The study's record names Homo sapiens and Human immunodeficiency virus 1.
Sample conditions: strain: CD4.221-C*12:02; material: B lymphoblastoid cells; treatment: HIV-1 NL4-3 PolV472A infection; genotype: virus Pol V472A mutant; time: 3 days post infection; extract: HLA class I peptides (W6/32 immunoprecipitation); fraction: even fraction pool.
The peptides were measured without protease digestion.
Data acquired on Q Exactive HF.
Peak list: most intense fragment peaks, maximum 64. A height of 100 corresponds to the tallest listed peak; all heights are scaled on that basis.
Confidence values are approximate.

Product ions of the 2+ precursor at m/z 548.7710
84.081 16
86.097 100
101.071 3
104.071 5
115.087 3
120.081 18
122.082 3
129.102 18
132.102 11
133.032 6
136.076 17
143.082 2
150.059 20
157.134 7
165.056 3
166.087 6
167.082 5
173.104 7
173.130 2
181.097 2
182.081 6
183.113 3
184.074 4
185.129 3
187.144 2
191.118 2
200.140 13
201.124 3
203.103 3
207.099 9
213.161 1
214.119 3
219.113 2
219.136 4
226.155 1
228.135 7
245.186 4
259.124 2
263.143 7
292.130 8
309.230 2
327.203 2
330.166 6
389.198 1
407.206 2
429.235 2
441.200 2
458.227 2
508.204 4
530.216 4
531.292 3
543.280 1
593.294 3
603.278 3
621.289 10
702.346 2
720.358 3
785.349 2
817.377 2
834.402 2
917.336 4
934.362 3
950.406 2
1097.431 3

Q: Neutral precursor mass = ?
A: (m/z − 1.00728) × 2 = 1095.527 Da.

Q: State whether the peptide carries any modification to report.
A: Nope.

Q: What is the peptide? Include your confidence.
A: YQTDLVNIM (prob. 0.99)

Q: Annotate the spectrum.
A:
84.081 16 ?
86.097 100 Imm-L/I
101.071 3 Imm-Q
104.071 5 ?
115.087 3 ?
120.081 18 ?
122.082 3 ?
129.102 18 ?
132.102 11 ?
133.032 6 ?
136.076 17 Imm-Y
143.082 2 ?
150.059 20 y1
157.134 7 ?
165.056 3 ?
166.087 6 ?
167.082 5 ?
173.104 7 ?
173.130 2 ?
181.097 2 ?
182.081 6 ?
183.113 3 ?
184.074 4 ?
185.129 3 ?
187.144 2 ?
191.118 2 ?
200.140 13 internal NI-CO
201.124 3 ?
203.103 3 ?
207.099 9 ?
213.161 1 internal LV
214.119 3 internal VN
219.113 2 ?
219.136 4 ?
226.155 1 ?
228.135 7 internal NI
245.186 4 ?
259.124 2 ?
263.143 7 y2
292.130 8 b2
309.230 2 ?
327.203 2 internal LVN
330.166 6 internal TDL
389.198 1 ?
407.206 2 ?
429.235 2 internal TDLV
441.200 2 ?
458.227 2 internal QTDL
508.204 4 b4
530.216 4 ?
531.292 3 ?
543.280 1 ?
593.294 3 a5
603.278 3 b5-H2O
621.289 10 b5
702.346 2 b6-H2O
720.358 3 b6
785.349 2 ?
817.377 2 b7-NH3
834.402 2 b7
917.336 4 ?
934.362 3 ?
950.406 2 ?
1097.431 3 ?

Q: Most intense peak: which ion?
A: For m/z 86.097, the assignment is Imm-L/I: the immonium ion of leucine or isoleucine.

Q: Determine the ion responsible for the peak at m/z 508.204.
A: The signal at m/z 508.204 corresponds to b4, namely the first 4 residues (YQTD), charge 1+.

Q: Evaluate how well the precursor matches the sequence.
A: m/z calculated: 548.7708. Resulting error: +0.4 ppm.

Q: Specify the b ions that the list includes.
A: b2, b4, b5, b6 and b7.